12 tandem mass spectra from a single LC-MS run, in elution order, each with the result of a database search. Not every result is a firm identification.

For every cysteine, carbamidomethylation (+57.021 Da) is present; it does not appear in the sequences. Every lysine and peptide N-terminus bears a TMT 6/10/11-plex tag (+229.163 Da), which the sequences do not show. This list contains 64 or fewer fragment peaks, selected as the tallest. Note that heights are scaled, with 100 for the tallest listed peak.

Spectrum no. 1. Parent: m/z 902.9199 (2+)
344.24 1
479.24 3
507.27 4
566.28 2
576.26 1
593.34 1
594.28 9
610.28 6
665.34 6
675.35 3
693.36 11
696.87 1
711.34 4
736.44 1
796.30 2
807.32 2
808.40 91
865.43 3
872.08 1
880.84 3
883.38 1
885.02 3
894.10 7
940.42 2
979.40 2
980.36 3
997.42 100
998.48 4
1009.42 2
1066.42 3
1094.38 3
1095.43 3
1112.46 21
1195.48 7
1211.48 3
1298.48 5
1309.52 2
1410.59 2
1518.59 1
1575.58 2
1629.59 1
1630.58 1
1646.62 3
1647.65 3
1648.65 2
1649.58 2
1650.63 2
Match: GGYSVN[Deamidated]GGSGENTYGR
Reliability: very strong, 99%
Other possibilities: -
Modified residues: deamidation on N6 | Calculated mass: 1803.8227 Da | Matched intensity: 87% | Cleavages seen: 11 of 15 | Precursor neutral mass: 1803.825 Da
Fragment annotation: b2 344.24, b3 507.27, b4-H2O 576.26, b4 594.28, y5 610.28, a5 665.34, b5-H2O 675.35, b5 693.36, y7 796.30, b6 808.40, b7 865.43, precursor-H2O 2+ 894.10, y10-H2O 979.40, y10-NH3 980.36, y10 997.42, y10 isotope 998.48, b9 1009.42, b10 1066.42, y11-H2O 1094.38, y11 1112.46, b11 1195.48, y12 1211.48, y13 1298.48, b12 1309.52, b13 1410.59

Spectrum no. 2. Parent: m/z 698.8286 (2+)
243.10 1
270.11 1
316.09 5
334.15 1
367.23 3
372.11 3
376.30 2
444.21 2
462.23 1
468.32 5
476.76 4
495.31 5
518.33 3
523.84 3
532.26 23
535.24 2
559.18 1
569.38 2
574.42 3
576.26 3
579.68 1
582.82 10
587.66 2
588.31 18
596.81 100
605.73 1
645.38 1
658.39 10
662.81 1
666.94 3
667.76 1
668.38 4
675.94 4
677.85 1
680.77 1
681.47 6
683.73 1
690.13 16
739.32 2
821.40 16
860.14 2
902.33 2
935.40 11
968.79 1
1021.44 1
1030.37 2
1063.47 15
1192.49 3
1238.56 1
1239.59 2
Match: HQYYNQEW
Reliability: very strong, 99%
Other possibilities: -
Modified residues: only the fixed ones | Calculated mass: 1395.6411 Da | Matched intensity: 71% | Cleavages seen: 7 of 7 | Precursor neutral mass: 1395.643 Da
Fragment annotation: y2-H2O 316.09, y2 334.15, b1 367.23, y3-H2O 444.21, y3 462.23, b5 2+ 468.32, b2 495.31, b6 2+ 532.26, y4 576.26, b7 2+ 596.81, b3 658.39, precursor-H2O 2+ 690.13, y5 739.32, b4 821.40, y6 902.33, b5 935.40, b6 1063.47, b7 1192.49

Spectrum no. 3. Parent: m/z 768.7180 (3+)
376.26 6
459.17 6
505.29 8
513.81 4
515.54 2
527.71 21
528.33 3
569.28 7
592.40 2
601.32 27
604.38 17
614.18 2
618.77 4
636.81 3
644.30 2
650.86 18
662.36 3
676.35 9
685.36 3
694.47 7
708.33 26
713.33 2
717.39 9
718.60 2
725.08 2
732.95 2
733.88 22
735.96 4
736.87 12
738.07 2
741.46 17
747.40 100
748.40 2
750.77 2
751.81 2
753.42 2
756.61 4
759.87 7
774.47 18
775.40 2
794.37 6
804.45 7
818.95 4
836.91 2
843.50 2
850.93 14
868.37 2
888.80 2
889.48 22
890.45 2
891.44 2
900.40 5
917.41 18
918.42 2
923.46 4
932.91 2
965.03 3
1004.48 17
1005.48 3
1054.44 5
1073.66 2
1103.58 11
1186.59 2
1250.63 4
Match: NDANCIHM[Oxidation]VDN[Deamidated]GIVEK
Reliability: very strong, 98%
Other possibilities: -
Modified residues: oxidation on M8 and deamidation on N11 | Calculated mass: 2303.1292 Da | Matched intensity: 54% | Cleavages seen: 13 of 15 | Precursor neutral mass: 2303.132 Da
Fragment annotation: y1 376.26, b2 459.17, y2 505.29, b7 2+ 527.71, b8 2+ 601.32, y3 604.38, b4 644.30, b9 2+ 650.86, y10-H2O 2+ 685.36, y10 2+ 694.47, b10 2+ 708.33, y4 717.39, y5 774.47, y5 isotope 775.40, b12 2+ 794.37, b5 804.45, b13 2+ 850.93, y6 889.48, y6 isotope 890.45, b6 917.41, b6 isotope 918.42, y14 2+ 923.46, b15 2+ 965.03, y7 1004.48, y7 isotope 1005.48, b7 1054.44, y8 1103.58, y9 1250.63

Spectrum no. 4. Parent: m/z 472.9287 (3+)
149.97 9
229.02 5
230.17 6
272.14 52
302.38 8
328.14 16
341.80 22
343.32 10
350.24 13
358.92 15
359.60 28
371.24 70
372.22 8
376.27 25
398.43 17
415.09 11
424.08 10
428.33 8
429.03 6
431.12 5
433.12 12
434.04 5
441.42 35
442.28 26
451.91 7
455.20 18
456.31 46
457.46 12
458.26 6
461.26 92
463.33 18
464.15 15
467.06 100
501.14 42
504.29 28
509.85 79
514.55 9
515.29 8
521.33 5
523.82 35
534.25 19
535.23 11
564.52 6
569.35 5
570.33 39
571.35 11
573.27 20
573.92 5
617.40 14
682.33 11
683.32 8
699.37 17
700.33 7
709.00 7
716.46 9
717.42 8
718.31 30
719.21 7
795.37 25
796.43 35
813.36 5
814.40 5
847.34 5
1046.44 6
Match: LLNEN[Ammonia-loss]SYVPR
Reliability: moderate, 75%
Other possibilities: something unlisted (very weak, 25%)
Precursor neutral mass: 1415.764 Da
Fragment annotation: y2 272.14, b1 343.32, y6 2+ 359.60, y3 371.24, y3 isotope 372.22, y7 2+ 424.08, a2 428.33, b2 456.31, b2 isotope 457.46, precursor-H2O 3+ 467.06, b7 2+ 523.82, y4 534.25, b3 570.33, b3 isotope 571.35, b8 2+ 573.27, b4-NH3 682.33, b4 699.37, y6 718.31, y6 isotope 719.21, b5 796.43, y7 847.34, b7 1046.44

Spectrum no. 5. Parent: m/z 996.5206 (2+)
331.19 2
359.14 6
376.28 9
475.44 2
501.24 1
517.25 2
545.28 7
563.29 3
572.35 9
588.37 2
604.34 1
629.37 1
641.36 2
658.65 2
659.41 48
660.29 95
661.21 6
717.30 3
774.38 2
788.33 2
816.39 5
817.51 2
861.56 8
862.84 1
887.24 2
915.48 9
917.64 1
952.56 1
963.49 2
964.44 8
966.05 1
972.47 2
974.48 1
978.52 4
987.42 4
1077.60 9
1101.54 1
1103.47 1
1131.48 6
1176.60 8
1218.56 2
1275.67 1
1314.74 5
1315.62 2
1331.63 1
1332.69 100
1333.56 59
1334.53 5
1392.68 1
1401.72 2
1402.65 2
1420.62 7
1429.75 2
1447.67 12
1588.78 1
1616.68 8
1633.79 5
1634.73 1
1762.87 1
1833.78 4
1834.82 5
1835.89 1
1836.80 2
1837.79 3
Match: EWN[Deamidated]GVVSESDSPVK
Reliability: very strong, 99%
Other possibilities: -
Modified residues: deamidation on N3 | Calculated mass: 1991.0253 Da | Matched intensity: 74% | Cleavages seen: 11 of 13 | Precursor neutral mass: 1991.027 Da
Fragment annotation: a1 331.19, b1 359.14, y1 376.28, a2 517.25, b2 545.28, y3 572.35, y4 659.41, b3 660.29, b3 isotope 661.21, b4 717.30, y5 774.38, a5 788.33, b5 816.39, y6 861.56, b6 915.48, y7-H2O 972.47, precursor-H2O 2+ 987.42, y8 1077.60, b8 1131.48, y9 1176.60, b9 1218.56, y11-H2O 1314.74, y11 1332.69, b11 1420.62, y12-H2O 1429.75, y12 1447.67, b13 1616.68, y13 1633.79, y13 isotope 1634.73

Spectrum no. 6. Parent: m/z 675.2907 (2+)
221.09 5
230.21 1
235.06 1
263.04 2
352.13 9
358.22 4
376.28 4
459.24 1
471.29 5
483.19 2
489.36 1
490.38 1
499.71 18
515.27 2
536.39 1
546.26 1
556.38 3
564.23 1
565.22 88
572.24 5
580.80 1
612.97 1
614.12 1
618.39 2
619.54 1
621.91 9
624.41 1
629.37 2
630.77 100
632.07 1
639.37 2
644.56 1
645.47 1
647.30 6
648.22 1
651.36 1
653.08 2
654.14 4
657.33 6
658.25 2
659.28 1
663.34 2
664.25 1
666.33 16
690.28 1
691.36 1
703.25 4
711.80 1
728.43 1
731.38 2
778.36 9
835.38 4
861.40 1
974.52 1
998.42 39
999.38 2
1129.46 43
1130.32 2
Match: DNSTMGYMMA
Reliability: very strong, 99%
Other possibilities: -
Modified residues: only the fixed ones | Calculated mass: 1348.5664 Da | Matched intensity: 33% | Cleavages seen: 5 of 9 | Precursor neutral mass: 1348.567 Da
Fragment annotation: y2 221.09, y3 352.13, y5 572.24, b4 647.30, b4 isotope 648.22, precursor-H2O 2+ 666.33, y6 703.25, b5 778.36, b6 835.38, b7 998.42, b7 isotope 999.38, b8 1129.46, b8 isotope 1130.32

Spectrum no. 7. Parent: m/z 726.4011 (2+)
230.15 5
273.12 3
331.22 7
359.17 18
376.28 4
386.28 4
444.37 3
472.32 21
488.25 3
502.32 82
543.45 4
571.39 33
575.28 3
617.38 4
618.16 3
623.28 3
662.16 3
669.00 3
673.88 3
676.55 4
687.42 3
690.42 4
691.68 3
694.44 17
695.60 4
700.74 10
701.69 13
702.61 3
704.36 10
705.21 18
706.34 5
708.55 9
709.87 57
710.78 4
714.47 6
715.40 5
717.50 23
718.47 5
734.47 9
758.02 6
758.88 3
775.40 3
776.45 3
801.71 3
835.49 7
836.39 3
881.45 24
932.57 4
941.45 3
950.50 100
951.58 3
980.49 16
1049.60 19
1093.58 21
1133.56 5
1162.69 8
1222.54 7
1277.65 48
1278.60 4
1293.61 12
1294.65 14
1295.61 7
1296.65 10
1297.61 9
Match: ELVYTDVLDR
Reliability: very strong, 99%
Other possibilities: -
Modified residues: only the fixed ones | Calculated mass: 1450.7870 Da | Matched intensity: 62% | Cleavages seen: 9 of 9 | Precursor neutral mass: 1450.788 Da
Fragment annotation: y2-NH3 273.12, a1 331.22, b1 359.17, y3-NH3 386.28, a2 444.37, b2 472.32, y4 502.32, a3 543.45, b3 571.39, y5 617.38, precursor-H2O 2+ 717.50, b4 734.47, b5 835.49, b5 isotope 836.39, y7 881.45, b6-H2O 932.57, b6 950.50, b6 isotope 951.58, y8 980.49, b7 1049.60, y9 1093.58, b8 1162.69, b9 1277.65, b9 isotope 1278.60

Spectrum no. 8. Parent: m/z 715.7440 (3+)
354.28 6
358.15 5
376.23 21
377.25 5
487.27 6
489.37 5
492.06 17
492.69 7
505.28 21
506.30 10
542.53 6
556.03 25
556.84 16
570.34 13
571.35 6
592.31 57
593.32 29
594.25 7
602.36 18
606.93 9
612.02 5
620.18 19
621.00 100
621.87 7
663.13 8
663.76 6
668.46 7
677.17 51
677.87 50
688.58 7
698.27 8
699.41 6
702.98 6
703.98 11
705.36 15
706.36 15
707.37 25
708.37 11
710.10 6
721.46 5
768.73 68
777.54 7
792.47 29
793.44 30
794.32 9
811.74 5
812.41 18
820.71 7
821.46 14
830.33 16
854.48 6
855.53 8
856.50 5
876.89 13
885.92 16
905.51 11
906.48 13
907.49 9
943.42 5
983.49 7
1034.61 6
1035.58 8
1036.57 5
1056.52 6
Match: QIVHFQQELSLSEK via the M+1 peak
Reliability: very strong, 98%
Other possibilities: -
Modified residues: only the fixed ones | Calculated mass: 2143.2043 Da | Matched intensity: 37% | Cleavages seen: 11 of 13 | Precursor neutral mass: 2144.210 Da (M+1 peak)
Fragment annotation: b4 2+ 354.28, b1 358.15, y1 376.23, y1 isotope 377.25, y2-H2O 487.27, y2 505.28, b7 2+ 556.03, b3 570.34, b3 isotope 571.35, y3 592.31, y3 isotope 593.32, b8 2+ 620.18, b9 2+ 677.17, y4 705.36, b4 707.37, b4 isotope 708.37, y5 792.47, b5 854.48, y6 905.51, y7 1034.61

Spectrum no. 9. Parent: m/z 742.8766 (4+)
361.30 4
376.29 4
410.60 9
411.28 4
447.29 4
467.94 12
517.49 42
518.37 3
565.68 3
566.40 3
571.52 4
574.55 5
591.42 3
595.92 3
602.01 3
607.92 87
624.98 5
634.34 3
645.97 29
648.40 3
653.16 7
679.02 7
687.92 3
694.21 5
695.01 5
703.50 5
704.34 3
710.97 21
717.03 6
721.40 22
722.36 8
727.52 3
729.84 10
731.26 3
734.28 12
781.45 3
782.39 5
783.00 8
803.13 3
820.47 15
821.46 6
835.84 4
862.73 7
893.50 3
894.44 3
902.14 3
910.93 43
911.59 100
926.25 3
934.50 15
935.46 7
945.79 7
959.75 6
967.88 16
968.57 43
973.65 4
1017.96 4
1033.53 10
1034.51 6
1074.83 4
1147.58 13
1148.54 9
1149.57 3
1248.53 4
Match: SCMIVNVNPCASTYDETLHVAK via the M+1 peak
Reliability: very strong, 99%
Other possibilities: -
Modified residues: only the fixed ones | Calculated mass: 2966.4706 Da | Matched intensity: 50% | Cleavages seen: 7 of 21 | Precursor neutral mass: 2967.477 Da (M+1 peak)
Fragment annotation: y1 376.29, y2 447.29, b6 2+ 467.94, b7 2+ 517.49, y14 3+ 607.92, y15 3+ 645.97, b4 721.40, b4 isotope 722.36, b11-H2O 2+ or b11-NH3 2+ 729.84, b5 820.47, b5 isotope 821.46, y14 2+ 910.93, b6 934.50, b6 isotope 935.46, y15 2+ 967.88, b7 1033.53, b7 isotope 1034.51, b8 1147.58, b8 isotope 1148.54

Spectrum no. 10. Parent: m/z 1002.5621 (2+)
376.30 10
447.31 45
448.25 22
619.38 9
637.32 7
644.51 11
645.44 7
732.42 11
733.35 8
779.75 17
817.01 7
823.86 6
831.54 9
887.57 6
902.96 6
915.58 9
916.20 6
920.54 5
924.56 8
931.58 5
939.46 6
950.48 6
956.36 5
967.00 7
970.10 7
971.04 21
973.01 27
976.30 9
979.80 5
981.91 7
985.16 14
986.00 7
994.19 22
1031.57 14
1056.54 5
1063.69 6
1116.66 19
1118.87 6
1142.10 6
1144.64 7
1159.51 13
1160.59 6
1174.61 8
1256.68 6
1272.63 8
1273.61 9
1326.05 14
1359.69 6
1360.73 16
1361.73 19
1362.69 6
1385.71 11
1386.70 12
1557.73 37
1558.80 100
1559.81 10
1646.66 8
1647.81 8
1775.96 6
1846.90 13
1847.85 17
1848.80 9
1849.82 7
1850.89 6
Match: REEGWWVVIGDAK via the M+1 peak
Reliability: strong, 90%
Other possibilities: -
Modified residues: only the fixed ones | Calculated mass: 2002.1042 Da | Matched intensity: 18% | Cleavages seen: 7 of 12 | Precursor neutral mass: 2003.110 Da (M+1 peak)
Fragment annotation: y1 376.30, y2 447.31, y4 619.38, b3 644.51, y5 732.42, y6 831.54, b5 887.57, b6-NH3 1056.54, y8 1116.66, a7 1144.64, y10 1359.69

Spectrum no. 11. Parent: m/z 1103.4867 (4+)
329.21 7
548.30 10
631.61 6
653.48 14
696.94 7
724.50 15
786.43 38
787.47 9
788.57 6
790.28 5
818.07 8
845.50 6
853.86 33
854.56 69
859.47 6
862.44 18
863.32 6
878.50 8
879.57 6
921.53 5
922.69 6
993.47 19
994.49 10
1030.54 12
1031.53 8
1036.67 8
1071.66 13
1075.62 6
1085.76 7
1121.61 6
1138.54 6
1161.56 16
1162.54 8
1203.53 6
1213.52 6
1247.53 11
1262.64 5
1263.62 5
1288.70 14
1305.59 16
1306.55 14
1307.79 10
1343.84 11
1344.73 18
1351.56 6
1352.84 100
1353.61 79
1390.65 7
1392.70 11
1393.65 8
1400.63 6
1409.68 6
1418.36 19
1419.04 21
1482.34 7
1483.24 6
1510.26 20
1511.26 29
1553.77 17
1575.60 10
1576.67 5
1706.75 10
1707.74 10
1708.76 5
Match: VPGSSEPFMTQGQMPNSSMQDM[Oxidation]YNQSPSGAMSNLGMGQR via the M+1 peak
Reliability: weak, 45%
Other possibilities: VPGSSEPFMTQGQMPN[Deamidated]SSMQDM[Oxidation]YNQSPSGAMSNLGMGQR (very weak, 15%); VPGSSEPFMTQGQMPNSSM[Oxidation]QDMYN[Deamidated]QSPSGAMSNLGMGQR (very weak, 5%); VPGSSEPFMTQGQMPNSSMQDM[Oxidation]YN[Deamidated]QSPSGAMSNLGMGQR (very weak, 5%); something unlisted (very weak, 30%)
Precursor neutral mass: 4409.918 Da (M+1 peak)
Fragment annotation (top candidate): b1 329.21, y5 548.30, y13 2+ 653.48, y14 2+ 696.94, b12 2+ 724.50, b6 786.43, b6 isotope 787.47, y16 2+ 818.07, y8-NH3 845.50, b14 2+ 853.86, y8 862.44, y8 isotope 863.32, y9 993.47, y9 isotope 994.49, b8 or y19 2+ 1030.54, y11 1121.61, b9 1161.56, b9 isotope 1162.54, y22 2+ 1203.53, b10 1262.64, b10 isotope 1263.62, y13 1305.59, y13 isotope 1306.55, y25 2+ 1352.84, b11 1390.65, y14 1392.70, y14 isotope 1393.65, y26 2+ 1418.36, y27 2+ 1482.34, b14 1706.75, b14 isotope 1707.74

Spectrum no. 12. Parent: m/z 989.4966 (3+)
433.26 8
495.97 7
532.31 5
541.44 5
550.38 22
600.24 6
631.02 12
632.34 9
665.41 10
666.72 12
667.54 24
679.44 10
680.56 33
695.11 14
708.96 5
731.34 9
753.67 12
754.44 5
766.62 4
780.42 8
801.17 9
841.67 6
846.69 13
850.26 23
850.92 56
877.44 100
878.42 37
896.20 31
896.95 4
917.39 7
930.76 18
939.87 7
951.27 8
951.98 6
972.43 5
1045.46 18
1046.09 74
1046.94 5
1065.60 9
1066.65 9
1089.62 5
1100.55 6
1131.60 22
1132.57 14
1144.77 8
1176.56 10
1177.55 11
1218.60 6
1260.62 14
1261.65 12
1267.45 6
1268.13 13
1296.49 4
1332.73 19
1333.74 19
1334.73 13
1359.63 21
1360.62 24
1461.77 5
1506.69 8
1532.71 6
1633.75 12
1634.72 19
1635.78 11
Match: VCIDAETLEVGDCVSVIPDDSSK
Reliability: very strong, 99%
Other possibilities: -
Modified residues: only the fixed ones | Calculated mass: 2965.4666 Da | Matched intensity: 44% | Cleavages seen: 13 of 22 | Precursor neutral mass: 2965.468 Da
Fragment annotation: y7 2+ 495.97, y3-H2O 532.31, y3 550.38, b9 2+ 631.02, y4 665.41, b10 2+ 680.56, b11 2+ 708.96, y5 780.42, b13 2+ 846.69, y6 877.44, y6 isotope 878.42, b14 2+ 896.20, b6 917.39, y7-H2O 972.43, b17 2+ 1045.46, y8 1089.62, b8 1131.60, b8 isotope 1132.57, y9 1176.56, b9 1260.62, b9 isotope 1261.65, b10 1359.63, y12-H2O 1532.71

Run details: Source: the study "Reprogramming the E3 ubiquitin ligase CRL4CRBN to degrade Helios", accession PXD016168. The sample is from Homo sapiens. Recorded for this sample: run type: fraction series; strain: Jurkat; material: cells; health: T-cell acute lymphoblastic leukemia cell line; time: 4 hours; tmt channels: vehicle (DMSO) x3, ALV1 1 µM, ALV2 1 µM; fraction: 5. Cleavage enzyme: trypsin. Fragmentation by CID; spectra measured on Orbitrap Fusion Lumos. Fragment tolerance: 0.5 m/z.